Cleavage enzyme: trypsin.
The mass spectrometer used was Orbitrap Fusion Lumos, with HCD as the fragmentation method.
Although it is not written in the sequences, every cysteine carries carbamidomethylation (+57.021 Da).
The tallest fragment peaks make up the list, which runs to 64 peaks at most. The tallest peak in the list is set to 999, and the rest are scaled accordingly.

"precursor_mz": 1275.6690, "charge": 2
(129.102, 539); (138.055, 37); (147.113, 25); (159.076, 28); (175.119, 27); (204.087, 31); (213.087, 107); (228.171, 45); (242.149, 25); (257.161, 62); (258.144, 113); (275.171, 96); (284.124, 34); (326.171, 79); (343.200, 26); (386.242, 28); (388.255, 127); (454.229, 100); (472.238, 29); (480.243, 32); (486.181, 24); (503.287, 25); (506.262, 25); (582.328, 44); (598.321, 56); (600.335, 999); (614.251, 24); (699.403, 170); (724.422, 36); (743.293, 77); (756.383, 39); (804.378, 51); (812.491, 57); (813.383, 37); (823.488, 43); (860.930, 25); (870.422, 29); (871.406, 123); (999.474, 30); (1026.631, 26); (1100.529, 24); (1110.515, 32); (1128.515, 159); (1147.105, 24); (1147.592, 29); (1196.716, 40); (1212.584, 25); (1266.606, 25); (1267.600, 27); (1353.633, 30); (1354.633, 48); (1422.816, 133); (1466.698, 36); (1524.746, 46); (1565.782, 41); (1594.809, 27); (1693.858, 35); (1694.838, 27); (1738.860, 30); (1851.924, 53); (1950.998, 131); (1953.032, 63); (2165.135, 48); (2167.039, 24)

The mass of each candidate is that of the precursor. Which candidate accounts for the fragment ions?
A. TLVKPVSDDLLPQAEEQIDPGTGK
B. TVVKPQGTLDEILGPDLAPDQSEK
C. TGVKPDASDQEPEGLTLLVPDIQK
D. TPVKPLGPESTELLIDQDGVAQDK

Answer: C
Ion matches (b and y): 1 for A, 3 for B, 27 for C and 1 for D.

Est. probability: 0.99
Fragment assignments: 129.102 = y1-H2O, 147.113 = y1, 159.076 = b2, 213.087 = PD internal, 228.171 = VK internal, 242.149 = IQ internal, 257.161 = y2-H2O, 258.144 = b3, 275.171 = y2, 284.124 = PDA internal, 326.171 = PDI internal, 386.242 = b4, 388.255 = y3, 454.229 = PDIQ internal, 486.181 = PDASD internal, 503.287 = y4, 582.328 = y5-H2O, 598.321 = b6, 600.335 = y5, 699.403 = y6, 756.383 = b8, 804.378 = b16-H2O²⁺, 812.491 = y7, 813.383 = b16²⁺, 860.930 = b17-H2O²⁺, 871.406 = b9, 999.474 = b10, 1026.631 = y9, 1100.529 = a11, 1110.515 = b11-H2O, 1128.515 = b11, 1147.105 = y21²⁺, 1196.716 = y11, 1354.633 = b13, 1422.816 = y13, 1524.746 = b15, 1738.860 = b17, 1851.924 = b18, 1950.998 = b19, 1953.032 = y18, 2165.135 = y20